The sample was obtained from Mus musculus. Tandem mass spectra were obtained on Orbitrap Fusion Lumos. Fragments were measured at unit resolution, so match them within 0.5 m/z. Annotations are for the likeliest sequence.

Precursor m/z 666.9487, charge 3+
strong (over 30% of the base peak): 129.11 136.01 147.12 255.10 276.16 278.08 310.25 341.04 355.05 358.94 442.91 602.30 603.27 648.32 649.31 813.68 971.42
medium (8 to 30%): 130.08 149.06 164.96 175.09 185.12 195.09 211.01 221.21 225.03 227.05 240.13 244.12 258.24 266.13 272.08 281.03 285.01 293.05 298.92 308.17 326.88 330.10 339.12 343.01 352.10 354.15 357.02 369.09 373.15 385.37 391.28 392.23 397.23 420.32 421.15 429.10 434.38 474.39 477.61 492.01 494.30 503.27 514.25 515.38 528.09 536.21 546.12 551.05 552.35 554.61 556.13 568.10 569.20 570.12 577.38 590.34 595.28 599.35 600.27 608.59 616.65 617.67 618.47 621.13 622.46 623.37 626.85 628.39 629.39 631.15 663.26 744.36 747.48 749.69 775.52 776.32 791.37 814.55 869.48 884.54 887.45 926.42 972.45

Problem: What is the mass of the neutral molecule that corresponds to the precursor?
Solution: M = (m/z − 1.00728) × 3 = 1997.824 Da.

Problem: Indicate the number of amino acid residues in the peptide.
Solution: It has 18 residues.

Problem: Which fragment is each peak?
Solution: 175.09 (y1), 225.03 (b3-H2O), 272.08 (y2), 341.04 (b7²⁺), 385.37 (y3), 442.91 (y8-H3PO4²⁺), 514.25 (y4), 628.39 (b12²⁺), 744.36 (y6)

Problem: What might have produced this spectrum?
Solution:
1. QGGGDHQIHSAS[Phospho]DDEIPR (confidence 85%)
2. QGGGDHQIHS[Phospho]ASDDEIPR (confidence 10%)
Localization is not certain.

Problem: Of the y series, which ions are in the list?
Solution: y1, y2, y3, y4 and y6.

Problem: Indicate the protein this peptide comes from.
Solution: BTB/POZ domain-containing protein 8 (Btbd8, D3YUB6), residues 1286 to 1303.

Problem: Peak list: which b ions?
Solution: b7 and b12.

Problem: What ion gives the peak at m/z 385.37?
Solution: m/z 385.37 is labelled y3, which refers to the last 3 residues (IPR), charge 1+.